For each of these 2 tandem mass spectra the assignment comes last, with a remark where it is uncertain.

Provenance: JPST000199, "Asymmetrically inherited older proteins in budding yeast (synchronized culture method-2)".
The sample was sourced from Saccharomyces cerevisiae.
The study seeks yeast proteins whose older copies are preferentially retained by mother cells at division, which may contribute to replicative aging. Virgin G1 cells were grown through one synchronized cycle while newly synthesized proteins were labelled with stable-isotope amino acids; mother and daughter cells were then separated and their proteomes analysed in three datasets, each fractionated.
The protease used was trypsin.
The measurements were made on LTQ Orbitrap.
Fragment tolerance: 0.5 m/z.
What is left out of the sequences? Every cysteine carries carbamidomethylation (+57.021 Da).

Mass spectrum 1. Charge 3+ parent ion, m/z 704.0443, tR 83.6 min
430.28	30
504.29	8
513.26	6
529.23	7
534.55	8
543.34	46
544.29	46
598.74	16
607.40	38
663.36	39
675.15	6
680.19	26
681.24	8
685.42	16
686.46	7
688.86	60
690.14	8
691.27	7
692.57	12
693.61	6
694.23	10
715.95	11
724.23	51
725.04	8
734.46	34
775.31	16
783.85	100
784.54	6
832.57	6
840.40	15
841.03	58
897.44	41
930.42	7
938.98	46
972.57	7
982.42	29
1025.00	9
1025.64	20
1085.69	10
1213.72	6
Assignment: no peptide assigned

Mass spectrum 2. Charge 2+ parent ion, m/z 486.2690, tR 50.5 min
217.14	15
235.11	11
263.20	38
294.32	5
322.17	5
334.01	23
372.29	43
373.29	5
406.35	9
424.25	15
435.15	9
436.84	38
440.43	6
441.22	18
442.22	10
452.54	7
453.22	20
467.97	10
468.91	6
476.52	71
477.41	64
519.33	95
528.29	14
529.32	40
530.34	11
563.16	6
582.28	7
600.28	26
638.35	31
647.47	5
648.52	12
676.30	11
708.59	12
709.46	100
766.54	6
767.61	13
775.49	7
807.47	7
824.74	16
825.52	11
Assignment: not identified